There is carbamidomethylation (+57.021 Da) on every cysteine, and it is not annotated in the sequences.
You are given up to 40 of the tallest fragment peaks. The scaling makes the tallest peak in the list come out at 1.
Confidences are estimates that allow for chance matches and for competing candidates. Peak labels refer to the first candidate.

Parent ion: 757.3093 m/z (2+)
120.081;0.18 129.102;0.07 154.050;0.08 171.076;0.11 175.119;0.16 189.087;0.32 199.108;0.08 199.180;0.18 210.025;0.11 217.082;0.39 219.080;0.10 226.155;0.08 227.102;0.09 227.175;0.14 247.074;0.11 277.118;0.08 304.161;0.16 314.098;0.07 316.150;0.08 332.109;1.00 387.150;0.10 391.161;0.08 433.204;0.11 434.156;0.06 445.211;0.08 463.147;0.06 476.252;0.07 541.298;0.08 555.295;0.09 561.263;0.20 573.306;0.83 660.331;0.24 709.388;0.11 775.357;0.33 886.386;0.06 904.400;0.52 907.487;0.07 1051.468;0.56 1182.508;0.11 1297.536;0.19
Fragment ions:
- b3, 332.109
- y8, 1051.468
- y7, 904.400
- b2, 217.082
- y6, 775.357
- a2, 189.087
- y5, 660.331
- y4, 561.263
- y10, 1297.536
- immonium F, 120.081
- y2, 304.161
- y1, 175.119
- y3, 433.204
- y9, 1182.508
- int(DM), 247.074
- int(QEE), 387.150
- int(DM-CO), 219.080
- int(FE), 277.118
- b3-H2O, 314.098
- b4, 463.147
- y7-H2O, 886.386
ID: SEDMFEDVQEER - high, 99%
Modified residues: none
Chemical formula: C61H92N16O27S
Theoretical neutral mass: 1512.6039 Da
Explained intensity: 67%
Cleavages seen: 10 of 11
Protein: Large ribosomal subunit protein eL6 (PLOB_00047455, A0ABN8PW50)
Location: 180-191
Species: Porites lobata
Measured neutral mass: 1512.604 Da
Order not fixed by the main ion series: S1-E2

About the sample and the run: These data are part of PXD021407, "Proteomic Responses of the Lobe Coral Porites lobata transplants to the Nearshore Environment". organism=Porites lobata. Sample conditions: material: coral fragment; extract: host S9 post-mitochondrial protein fraction, tryptic digest. Protease: trypsin. Tandem mass spectra were obtained on Q Exactive by means of HCD fragmentation.